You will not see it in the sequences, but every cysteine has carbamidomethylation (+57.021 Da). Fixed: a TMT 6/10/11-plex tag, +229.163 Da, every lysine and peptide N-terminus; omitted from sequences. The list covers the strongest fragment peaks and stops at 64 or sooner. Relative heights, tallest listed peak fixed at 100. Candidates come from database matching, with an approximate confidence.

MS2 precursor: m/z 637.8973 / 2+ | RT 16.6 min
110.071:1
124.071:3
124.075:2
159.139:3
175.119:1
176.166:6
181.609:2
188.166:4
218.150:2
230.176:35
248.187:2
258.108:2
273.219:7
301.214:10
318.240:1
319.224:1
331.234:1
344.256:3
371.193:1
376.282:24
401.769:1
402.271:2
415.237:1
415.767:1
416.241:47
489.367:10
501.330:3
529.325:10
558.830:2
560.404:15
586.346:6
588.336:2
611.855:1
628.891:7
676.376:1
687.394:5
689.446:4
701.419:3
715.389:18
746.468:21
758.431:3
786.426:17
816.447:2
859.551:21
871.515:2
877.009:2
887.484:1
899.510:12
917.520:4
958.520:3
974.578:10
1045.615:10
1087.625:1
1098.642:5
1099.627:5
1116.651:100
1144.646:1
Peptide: LWGEALK (80%); alternatively WLGEALK (10%)
The peaks leave doubt about the order of one residue pair.
Neutral mass: 1273.780 Da
Annotation under the best match: y1 376.282 | y5 746.468 | b4 715.389 | b5 786.426 | y3 560.404 | b6 899.510 | b2 529.325 | y2 489.367 | p-H2O^2 628.891 | b3 586.346 | y4 689.446 | a2 501.330 | internal GEA 258.108 | internal GEAL 371.193

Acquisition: This sample is of Escherichia coli origin. DH5-alpha E. coli grown in LB, lysed, trypsin-digested, TMT-labelled and multiplexed with varying carrier proteome and BSA; analysed on Orbitrap Fusion by data-dependent MS2 or SPS-MS3 with real-time search. Sample conditions: strain: DH5-alpha; material: cell lysate digest; medium: LB broth. Digestion was done with trypsin. Fragmentation: HCD; instrument: Orbitrap Fusion.